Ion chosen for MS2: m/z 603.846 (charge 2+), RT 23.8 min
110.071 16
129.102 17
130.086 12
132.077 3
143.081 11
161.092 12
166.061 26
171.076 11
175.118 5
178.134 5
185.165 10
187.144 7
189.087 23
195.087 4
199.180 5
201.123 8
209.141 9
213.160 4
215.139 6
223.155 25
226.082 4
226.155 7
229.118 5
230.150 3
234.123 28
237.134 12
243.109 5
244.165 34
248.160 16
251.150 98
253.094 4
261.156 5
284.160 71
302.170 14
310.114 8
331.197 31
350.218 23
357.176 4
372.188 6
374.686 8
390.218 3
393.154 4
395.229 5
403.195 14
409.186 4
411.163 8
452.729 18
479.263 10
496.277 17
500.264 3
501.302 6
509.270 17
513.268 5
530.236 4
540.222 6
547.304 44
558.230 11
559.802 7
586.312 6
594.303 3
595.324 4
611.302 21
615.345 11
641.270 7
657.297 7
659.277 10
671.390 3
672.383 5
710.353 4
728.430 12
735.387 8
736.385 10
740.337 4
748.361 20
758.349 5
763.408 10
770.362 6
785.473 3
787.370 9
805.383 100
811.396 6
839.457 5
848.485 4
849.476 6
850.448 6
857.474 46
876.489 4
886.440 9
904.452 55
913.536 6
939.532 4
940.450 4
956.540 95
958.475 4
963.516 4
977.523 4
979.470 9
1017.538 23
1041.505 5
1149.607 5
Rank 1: LHVEINGISPK (99%)
Elemental formula: C54H91N15O16
Matched intensity: 38%
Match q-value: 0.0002
Protein match: Transforming growth factor beta-1 proprotein (Tgfb1, P04202)
Protein positions: 232-242
Organism: Mus musculus
Measured neutral mass: 1205.677 Da
Matched peaks: 251.150 -> b2, 956.540 -> y9, 857.474 -> y8, 547.304 -> y10^2, 244.165 -> y2, 331.197 -> y3, 223.155 -> a2, 350.218 -> b3, 129.102 -> y1-H2O, 110.071 -> imm(H), 728.430 -> y7, 130.086 -> y1-NH3, 615.345 -> y6, 479.263 -> b4, 763.408 -> b7, 226.155 -> y2-H2O, 372.188 -> int NGIS, 501.302 -> y5, 839.457 -> y8-H2O, 357.176 -> int EIN, 876.489 -> b8, 963.516 -> b9
Probable co-eluting peptide: STLVGHDTFTK, charge 2, m/z 603.31; its peaks: 189.087 -> b2, 248.160 -> y2, 302.170 -> b3, 395.229 -> y3, 496.277 -> y4, 611.302 -> y5, 748.361 -> y6, 805.383 -> y7, 811.396 -> b8, 904.452 -> y8, 1017.538 -> y9

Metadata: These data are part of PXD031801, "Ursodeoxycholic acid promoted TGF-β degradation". Sample from Mus musculus. The digestion used trypsin. Precursors were fragmented using HCD; instrument: Orbitrap Fusion Lumos.